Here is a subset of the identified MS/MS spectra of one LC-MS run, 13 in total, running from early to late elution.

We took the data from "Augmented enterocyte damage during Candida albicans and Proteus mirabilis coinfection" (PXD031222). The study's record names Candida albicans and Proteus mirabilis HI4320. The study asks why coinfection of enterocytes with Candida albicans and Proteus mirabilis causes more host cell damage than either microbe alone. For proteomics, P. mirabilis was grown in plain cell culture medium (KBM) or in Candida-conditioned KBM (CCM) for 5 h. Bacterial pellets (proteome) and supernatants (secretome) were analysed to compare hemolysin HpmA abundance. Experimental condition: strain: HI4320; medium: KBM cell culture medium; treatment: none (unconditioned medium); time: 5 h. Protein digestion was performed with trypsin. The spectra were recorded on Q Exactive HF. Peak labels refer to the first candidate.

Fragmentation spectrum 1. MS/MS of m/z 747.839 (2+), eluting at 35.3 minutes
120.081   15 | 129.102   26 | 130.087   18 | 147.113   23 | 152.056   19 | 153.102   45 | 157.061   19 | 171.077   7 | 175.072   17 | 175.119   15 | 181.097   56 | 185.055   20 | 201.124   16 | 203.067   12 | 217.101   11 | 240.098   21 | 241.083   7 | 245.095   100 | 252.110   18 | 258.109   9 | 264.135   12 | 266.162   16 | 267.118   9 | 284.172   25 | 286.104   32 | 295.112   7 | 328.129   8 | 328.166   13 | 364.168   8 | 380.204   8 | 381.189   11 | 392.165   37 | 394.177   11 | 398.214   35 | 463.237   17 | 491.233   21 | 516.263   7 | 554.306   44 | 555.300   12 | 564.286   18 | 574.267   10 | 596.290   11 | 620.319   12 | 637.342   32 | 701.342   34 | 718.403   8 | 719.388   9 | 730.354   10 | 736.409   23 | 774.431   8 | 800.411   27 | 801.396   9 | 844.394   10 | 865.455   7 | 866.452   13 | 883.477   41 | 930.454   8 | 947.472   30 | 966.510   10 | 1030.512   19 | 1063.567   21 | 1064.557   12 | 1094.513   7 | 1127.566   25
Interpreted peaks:
147.11 → y1
284.17 → y2
398.21 → y3
554.31 → y5
701.34 → y6
800.41 → y7
947.47 → y8
1094.51 → y9
596.29 → y10²⁺
203.07 → b2
129.10 → y1-H2O
130.09 → y1-NH3
266.16 → y2-H2O
380.20 → y3-H2O
381.19 → y3-NH3
637.34 → y6-CH4SO
736.41 → y7-CH4SO
883.48 → y8-CH4SO
930.45 → y8-NH3
1030.51 → y9-CH4SO
1127.57 → y10-CH4SO
564.29 → y10-CH4SO²⁺
185.06 → b2-H2O
286.10 → b3-H2O
175.07 → a2
392.17 → internal PM[Oxidation]F
394.18 → internal M[Oxidation]FV
491.23 → internal PM[Oxidation]FV
120.08 → F immonium
Shortlist: {"DSTPM[Oxidation]FVM[Oxidation]GVNHK": 0.99}

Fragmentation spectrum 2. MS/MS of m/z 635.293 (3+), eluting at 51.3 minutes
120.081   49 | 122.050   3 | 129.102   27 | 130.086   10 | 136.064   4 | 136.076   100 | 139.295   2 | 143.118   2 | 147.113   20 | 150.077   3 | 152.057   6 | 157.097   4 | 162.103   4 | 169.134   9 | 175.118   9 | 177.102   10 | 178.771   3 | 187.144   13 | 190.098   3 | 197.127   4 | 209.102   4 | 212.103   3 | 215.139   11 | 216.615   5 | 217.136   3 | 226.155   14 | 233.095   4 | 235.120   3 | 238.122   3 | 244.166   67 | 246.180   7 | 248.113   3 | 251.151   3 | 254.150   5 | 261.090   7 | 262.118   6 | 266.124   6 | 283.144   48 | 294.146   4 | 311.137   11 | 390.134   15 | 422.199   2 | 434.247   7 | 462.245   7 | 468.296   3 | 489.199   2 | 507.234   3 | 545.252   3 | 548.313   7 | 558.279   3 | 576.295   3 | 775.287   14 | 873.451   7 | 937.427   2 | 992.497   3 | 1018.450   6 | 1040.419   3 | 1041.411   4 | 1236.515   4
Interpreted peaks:
147.11 → y1
244.17 → y2
545.25 → y5
1018.45 → y10
311.14 → b2
129.10 → y1-H2O
130.09 → y1-NH3
226.16 → y2-H2O
283.14 → a2
157.10 → internal VG
169.13 → internal PV-CO
197.13 → internal PV
209.10 → internal AH
212.10 → internal NP
233.10 → internal TM
235.12 → internal HP
254.15 → internal PVG
262.12 → internal FN
266.12 → internal GAH
462.25 → internal PVGAH
120.08 → F immonium
136.08 → Y immonium
Shortlist: {"YFNPVGAHPSGTMGEDPK": 0.90}

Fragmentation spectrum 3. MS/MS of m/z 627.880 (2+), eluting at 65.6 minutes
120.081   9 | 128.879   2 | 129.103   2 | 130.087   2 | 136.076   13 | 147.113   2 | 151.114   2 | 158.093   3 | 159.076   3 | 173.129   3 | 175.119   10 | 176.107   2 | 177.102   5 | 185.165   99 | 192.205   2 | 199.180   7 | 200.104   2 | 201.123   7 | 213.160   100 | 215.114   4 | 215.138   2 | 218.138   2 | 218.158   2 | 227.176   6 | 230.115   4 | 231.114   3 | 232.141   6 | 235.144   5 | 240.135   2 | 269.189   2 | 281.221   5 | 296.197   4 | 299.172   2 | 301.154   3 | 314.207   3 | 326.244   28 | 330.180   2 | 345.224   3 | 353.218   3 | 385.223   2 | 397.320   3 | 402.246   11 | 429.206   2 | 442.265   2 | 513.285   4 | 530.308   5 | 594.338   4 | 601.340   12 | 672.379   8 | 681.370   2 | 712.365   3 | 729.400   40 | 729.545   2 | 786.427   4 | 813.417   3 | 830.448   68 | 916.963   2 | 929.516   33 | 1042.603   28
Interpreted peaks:
175.12 → y1
232.14 → y2
345.22 → y3
402.25 → y4
530.31 → y5
601.34 → y6
672.38 → y7
729.40 → y8
830.45 → y9
929.52 → y10
1042.60 → y11
213.16 → b2
326.24 → b3
158.09 → y1-NH3
215.11 → y2-NH3
385.22 → y4-NH3
813.42 → y9-NH3
185.17 → a2
159.08 → internal TG
173.13 → internal VT-CO
199.18 → internal IL-CO
200.10 → internal AQ
201.12 → internal VT
227.18 → internal IL
230.12 → internal TGA
296.20 → internal LVT-H2O
299.17 → internal QGI
314.21 → internal LVT
Shortlist: {"VILVTGAAQGIGR": 0.99}

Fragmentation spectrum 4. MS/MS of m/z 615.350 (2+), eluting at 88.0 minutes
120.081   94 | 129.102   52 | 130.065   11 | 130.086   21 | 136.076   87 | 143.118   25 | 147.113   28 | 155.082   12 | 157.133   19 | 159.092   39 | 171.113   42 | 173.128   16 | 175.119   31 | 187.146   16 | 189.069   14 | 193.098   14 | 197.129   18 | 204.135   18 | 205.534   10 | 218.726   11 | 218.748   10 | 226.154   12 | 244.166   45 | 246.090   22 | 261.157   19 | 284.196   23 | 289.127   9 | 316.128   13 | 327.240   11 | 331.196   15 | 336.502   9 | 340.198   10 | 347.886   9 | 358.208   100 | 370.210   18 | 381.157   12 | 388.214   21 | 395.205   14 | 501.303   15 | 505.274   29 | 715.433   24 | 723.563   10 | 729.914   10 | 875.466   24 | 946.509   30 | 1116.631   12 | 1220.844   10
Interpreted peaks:
147.11 → y1
244.17 → y2
331.20 → y3
388.21 → y4
501.30 → y5
715.43 → y7
875.47 → y8
946.51 → y9
171.11 → b2
284.20 → b3
129.10 → y1-H2O
130.09 → y1-NH3
226.15 → y2-H2O
370.21 → y4-H2O
143.12 → a2
Shortlist: {"LGLAC[Carbamidomethyl]TLLGSPK": 0.99}

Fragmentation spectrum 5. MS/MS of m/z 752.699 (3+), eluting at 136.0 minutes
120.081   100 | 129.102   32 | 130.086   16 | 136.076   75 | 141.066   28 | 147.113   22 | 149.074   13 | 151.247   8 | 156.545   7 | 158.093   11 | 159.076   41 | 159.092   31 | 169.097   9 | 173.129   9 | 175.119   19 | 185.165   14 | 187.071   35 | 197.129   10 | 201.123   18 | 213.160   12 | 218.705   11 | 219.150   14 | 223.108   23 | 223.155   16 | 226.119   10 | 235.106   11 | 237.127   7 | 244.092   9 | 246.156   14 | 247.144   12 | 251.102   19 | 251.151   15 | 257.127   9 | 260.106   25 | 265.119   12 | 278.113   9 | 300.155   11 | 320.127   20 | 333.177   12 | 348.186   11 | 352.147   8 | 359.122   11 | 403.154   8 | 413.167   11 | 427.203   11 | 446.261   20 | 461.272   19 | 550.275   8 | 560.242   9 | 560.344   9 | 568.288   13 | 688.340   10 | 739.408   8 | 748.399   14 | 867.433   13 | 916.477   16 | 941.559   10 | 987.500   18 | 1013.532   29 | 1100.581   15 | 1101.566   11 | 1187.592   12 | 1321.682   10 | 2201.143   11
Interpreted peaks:
147.11 → y1
333.18 → y3
446.26 → y4
916.48 → y8
1013.53 → y9
1100.58 → y10
1187.59 → y11
187.07 → b2
244.09 → b3
359.12 → b4
129.10 → y1-H2O
130.09 → y1-NH3
867.43 → y16-NH3²⁺
159.08 → a2
300.16 → internal LAD
320.13 → internal GDF
568.29 → internal PGYHI
120.08 → F immonium
136.08 → Y immonium
Shortlist: {"GEGDFVLSYTSSPGYHILADK": 0.99}

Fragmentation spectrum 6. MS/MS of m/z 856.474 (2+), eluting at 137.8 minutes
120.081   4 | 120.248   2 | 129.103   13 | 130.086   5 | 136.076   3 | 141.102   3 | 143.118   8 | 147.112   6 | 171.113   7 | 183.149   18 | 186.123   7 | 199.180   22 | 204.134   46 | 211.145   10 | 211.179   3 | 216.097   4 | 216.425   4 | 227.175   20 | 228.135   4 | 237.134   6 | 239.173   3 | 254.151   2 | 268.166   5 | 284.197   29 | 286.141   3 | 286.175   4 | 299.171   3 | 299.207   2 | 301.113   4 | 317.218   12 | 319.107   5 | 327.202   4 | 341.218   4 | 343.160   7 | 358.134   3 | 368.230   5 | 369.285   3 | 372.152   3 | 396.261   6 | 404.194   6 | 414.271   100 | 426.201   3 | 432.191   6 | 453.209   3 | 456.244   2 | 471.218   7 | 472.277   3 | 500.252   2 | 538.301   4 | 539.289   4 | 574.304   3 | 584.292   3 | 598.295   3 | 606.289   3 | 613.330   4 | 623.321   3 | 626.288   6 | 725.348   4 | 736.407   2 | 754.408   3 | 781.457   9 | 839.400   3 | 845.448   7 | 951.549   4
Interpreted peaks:
147.11 → y1
204.13 → y2
317.22 → y3
414.27 → y4
845.45 → y9
227.18 → b2
284.20 → b3
754.41 → b8
129.10 → y1-H2O
130.09 → y1-NH3
186.12 → y2-H2O
299.21 → y3-H2O
396.26 → y4-H2O
781.46 → y9-CH4SO
199.18 → a2
143.12 → internal LG-CO
171.11 → internal LG
183.15 → internal IP-CO
211.15 → internal IP
228.14 → internal GLG
268.17 → internal GIP
286.14 → internal LGD
299.17 → internal QGI
301.11 → internal GDQ
319.11 → internal GGM[Oxidation]G
341.22 → internal LGLG
343.16 → internal GLGD
358.13 → internal GDQG
Shortlist: {"ILGLGDQGIGGM[Oxidation]GIPIGK": 0.90}

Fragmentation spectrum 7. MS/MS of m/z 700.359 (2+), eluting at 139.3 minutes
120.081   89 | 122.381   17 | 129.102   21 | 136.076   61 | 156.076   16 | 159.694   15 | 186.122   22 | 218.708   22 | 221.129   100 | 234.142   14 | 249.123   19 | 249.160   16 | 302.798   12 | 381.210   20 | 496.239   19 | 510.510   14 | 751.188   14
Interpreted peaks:
234.14 → y2
381.21 → y3
496.24 → y4
249.12 → b2
129.10 → y1-H2O
221.13 → a2
120.08 → F immonium
Shortlist: {"TFSDQILVDFSK": 0.90}

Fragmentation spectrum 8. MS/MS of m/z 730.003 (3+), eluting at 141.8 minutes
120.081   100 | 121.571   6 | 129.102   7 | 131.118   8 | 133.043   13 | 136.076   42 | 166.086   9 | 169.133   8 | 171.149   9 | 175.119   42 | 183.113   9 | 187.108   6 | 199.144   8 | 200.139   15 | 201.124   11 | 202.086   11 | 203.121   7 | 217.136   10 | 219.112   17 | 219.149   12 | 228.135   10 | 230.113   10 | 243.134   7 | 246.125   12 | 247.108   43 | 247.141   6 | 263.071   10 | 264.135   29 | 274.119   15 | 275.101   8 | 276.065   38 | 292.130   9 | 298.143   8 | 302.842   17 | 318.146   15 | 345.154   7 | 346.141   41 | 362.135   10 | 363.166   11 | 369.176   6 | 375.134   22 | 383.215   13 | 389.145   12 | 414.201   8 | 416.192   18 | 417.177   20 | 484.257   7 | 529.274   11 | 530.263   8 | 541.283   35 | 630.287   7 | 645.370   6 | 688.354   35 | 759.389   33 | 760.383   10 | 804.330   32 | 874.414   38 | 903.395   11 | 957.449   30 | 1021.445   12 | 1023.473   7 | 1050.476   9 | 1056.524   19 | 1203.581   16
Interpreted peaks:
175.12 → y1
383.22 → y3
484.26 → y4
541.28 → y5
688.35 → y6
759.39 → y7
874.41 → y8
1021.45 → y9
292.13 → b2
363.17 → b3
957.45 → y9-CH4SO
1056.52 → y10-CH4SO
1203.58 → y11-CH4SO
274.12 → b2-H2O
275.10 → b2-NH3
345.15 → b3-H2O
346.14 → b3-NH3
416.19 → b4-H2O
417.18 → b4-NH3
529.27 → b5-H2O
530.26 → b5-NH3
804.33 → b7-H2O
903.40 → b8-H2O
1050.48 → b9-H2O
264.14 → a2
219.11 → internal AF
230.11 → internal GTA
263.07 → internal M[Oxidation]D
276.07 → internal C[Carbamidomethyl]D
362.14 → internal VM[Oxidation]D
375.13 → internal C[Carbamidomethyl]DV
389.15 → internal LC[Carbamidomethyl]D
120.08 → F immonium
133.04 → C(cam) immonium
136.08 → Y immonium
Shortlist: {"QYAALC[Carbamidomethyl]DVFVM[Oxidation]DAFGTAHR": 0.99}

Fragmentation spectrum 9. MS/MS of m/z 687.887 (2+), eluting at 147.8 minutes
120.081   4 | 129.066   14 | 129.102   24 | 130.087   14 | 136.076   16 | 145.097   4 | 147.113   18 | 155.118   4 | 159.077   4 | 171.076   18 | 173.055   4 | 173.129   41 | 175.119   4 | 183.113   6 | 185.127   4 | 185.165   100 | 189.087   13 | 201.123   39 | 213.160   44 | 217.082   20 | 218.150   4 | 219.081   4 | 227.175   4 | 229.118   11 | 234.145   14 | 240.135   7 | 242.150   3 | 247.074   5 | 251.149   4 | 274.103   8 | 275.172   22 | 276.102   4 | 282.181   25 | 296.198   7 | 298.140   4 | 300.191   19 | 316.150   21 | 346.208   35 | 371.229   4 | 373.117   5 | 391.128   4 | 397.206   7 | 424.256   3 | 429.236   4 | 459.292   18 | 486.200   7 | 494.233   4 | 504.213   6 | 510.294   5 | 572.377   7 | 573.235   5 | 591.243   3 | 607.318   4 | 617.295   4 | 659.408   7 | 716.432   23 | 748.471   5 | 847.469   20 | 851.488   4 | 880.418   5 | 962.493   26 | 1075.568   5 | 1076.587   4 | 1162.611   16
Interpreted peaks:
147.11 → y1
218.15 → y2
275.17 → y3
346.21 → y4
459.29 → y5
572.38 → y6
659.41 → y7
716.43 → y8
847.47 → y9
962.49 → y10
1162.61 → y12
213.16 → b2
300.19 → b3
129.10 → y1-H2O
130.09 → y1-NH3
201.12 → y2-NH3
282.18 → b3-H2O
510.29 → b5-H2O
185.17 → a2
129.07 → internal AG
185.13 → internal LA
219.08 → internal DM-CO
227.18 → internal LL
229.12 → internal LD
242.15 → internal LAG
247.07 → internal DM
276.10 → internal MGS
298.14 → internal SLD-H2O
316.15 → internal SLD
371.23 → internal GSLL
391.13 → internal DMGS
429.24 → internal LSLD
Shortlist: {"VLSLDMGSLLAGAK": 0.99}

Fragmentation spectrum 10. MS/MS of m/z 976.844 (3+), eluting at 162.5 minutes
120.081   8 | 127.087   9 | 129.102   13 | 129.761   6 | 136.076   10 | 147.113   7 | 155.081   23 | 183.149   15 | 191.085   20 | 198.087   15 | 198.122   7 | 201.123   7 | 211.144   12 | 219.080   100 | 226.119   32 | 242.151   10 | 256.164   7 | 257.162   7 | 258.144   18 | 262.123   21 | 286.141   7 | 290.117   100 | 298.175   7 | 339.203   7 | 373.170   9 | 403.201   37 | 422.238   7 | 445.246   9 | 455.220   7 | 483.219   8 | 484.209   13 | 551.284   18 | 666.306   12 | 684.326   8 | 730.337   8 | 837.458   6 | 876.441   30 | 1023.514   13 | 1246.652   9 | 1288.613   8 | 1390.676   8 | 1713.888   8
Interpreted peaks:
147.11 → y1
422.24 → y3
551.28 → y4
666.31 → y5
876.44 → y7
1023.51 → y8
1288.61 → y10
219.08 → b2
290.12 → b3
403.20 → b4
129.10 → y1-H2O
257.16 → y2-H2O
258.14 → y2-NH3
155.08 → b2-CH4SO
226.12 → b3-CH4SO
339.20 → b4-CH4SO
191.09 → a2
262.12 → a3
183.15 → internal PI-CO
201.12 → internal LS
211.14 → internal PI
242.15 → internal IQ
256.16 → internal AAL
286.14 → internal GLD
298.18 → internal LSP
373.17 → internal SGLD
730.34 → internal PIDEFQ
120.08 → F immonium
Shortlist: {"M[Oxidation]AALIQSGLDLSPIITHQFPIDEFQK": 0.90}

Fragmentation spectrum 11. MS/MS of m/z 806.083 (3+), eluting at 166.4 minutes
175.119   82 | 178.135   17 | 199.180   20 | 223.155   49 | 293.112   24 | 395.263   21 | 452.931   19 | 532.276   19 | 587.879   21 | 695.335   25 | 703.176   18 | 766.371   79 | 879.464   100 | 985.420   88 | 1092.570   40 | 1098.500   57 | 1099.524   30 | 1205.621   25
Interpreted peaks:
175.12 → y1
532.28 → y4
695.34 → y5
766.37 → y6
879.46 → y7
1092.57 → y9
985.42 → b9
1098.50 → b10
223.16 → a2
293.11 → internal YE
Shortlist: {"HINTTSDSEILLNVLAYELDR": 0.90}

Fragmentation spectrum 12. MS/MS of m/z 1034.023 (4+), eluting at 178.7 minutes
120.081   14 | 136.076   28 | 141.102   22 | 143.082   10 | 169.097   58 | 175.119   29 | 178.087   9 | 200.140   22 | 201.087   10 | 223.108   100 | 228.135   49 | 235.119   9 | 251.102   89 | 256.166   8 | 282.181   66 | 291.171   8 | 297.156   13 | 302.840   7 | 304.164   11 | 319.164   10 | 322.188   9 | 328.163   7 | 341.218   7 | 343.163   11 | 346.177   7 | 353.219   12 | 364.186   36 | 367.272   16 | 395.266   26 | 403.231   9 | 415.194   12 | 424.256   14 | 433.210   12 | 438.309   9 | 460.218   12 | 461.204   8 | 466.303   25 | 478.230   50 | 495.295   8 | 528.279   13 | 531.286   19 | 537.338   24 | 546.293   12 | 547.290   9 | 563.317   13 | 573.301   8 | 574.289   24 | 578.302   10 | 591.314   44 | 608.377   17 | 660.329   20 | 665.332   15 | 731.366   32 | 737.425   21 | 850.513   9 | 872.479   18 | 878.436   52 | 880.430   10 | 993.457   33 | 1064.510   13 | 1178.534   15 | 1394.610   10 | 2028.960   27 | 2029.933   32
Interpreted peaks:
175.12 → y1
304.16 → y2
403.23 → y3
531.29 → y4
660.33 → y5
731.37 → y6
878.44 → y7
993.46 → y8
1064.51 → y9
1178.53 → y10
1394.61 → y12
2028.96 → y18
251.10 → b2
364.19 → b3
478.23 → b4
591.31 → b5
872.48 → b8
346.18 → b3-H2O
460.22 → b4-H2O
461.20 → b4-NH3
573.30 → b5-H2O
574.29 → b5-NH3
223.11 → a2
563.32 → a5
141.10 → internal PA-CO
143.08 → internal AA
169.10 → internal PA
200.14 → internal LN-CO
201.09 → internal AE
228.14 → internal LN
235.12 → internal HP
256.17 → internal IAA
282.18 → internal IPA
322.19 → internal AIH
328.16 → internal GAQA
341.22 → internal LNI
343.16 → internal AAAE
395.27 → internal IPAI
466.30 → internal PAIIA
537.34 → internal PAIIAA
120.08 → F immonium
136.08 → Y immonium
Shortlist: {"SYLNIPAIIAAAEISGAQAIHPGYGFLSENADFAEQVER": 0.90}

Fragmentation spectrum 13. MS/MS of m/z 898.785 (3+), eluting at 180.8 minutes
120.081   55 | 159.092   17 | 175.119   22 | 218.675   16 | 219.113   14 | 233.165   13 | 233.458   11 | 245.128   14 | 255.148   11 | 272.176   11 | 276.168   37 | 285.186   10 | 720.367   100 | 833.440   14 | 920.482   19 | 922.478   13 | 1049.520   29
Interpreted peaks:
175.12 → y1
276.17 → y2
720.37 → y6
833.44 → y7
920.48 → y8
1049.52 → y9
272.18 → a2
219.11 → internal AF
245.13 → internal PF
120.08 → F immonium
159.09 → W immonium
Shortlist: {"WLSDANSQLDAIAFIESIPFAETR": 0.90}